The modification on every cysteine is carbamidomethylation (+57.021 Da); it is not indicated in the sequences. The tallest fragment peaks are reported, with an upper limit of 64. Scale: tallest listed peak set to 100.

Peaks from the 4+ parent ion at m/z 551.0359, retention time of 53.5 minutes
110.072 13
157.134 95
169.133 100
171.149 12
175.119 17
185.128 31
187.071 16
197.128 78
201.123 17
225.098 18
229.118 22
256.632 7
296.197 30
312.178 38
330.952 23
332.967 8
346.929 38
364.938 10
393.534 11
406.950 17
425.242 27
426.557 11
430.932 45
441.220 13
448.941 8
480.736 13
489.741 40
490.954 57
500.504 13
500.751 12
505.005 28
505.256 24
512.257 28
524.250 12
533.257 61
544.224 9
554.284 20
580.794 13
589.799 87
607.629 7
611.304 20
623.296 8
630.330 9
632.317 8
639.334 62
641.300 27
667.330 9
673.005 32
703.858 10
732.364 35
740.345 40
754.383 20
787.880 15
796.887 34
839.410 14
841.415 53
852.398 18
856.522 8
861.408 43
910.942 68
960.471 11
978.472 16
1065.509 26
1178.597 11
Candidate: ALPVVEEGEVLSHSLEAEHR - 0.99
Intensity explained: 81% | Bonds covered: 18 of 19 | Source protein: Vasculin-like protein 1 (GPBP1L1, Q9HC44) | Taxon: Homo sapiens | Precursor neutral mass: 2200.114 Da | Order not fixed by the main ion series: A1-L2
Fragment matches: 110.072 immonium H | 157.134 a2 | 169.133 int PV-28 | 175.119 y1 | 185.128 b2 | 187.071 int EG | 197.128 int PV | 201.123 int LS | 225.098 int SH | 229.118 int VE | 256.632 y4^2 | 296.197 int PVV | 312.178 y2 | 393.534 y10^3 | 425.242 int PVVE | 426.557 y11^3 | 441.220 y3 | 480.736 y8-18^2 | 489.741 y8^2 | 505.005 y18^4 | 505.256 y18^4 M+1 | 512.257 y4 | 524.250 y9-18^2 | 533.257 y9^2 | 554.284 int PVVEE | 580.794 y10-18^2 | 589.799 y10^2 | 607.629 y16^3 | 611.304 int PVVEEG | 623.296 y5-18 | 630.330 y11-18^2 | 639.334 y11^2 | 641.300 y5 | 673.005 y18^3 | 703.858 y12^2 | 732.364 y13^2 | 754.383 y6 | 787.880 y14-18^2 | 796.887 y14^2 | 841.415 y7 | 852.398 y15-18^2 | 861.408 y15^2 | 910.942 y16^2 | 960.471 y17^2 | 978.472 y8 | 1065.509 y9 | 1178.597 y10

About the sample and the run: The sample was prepared from Homo sapiens. Precursors were fragmented using HCD.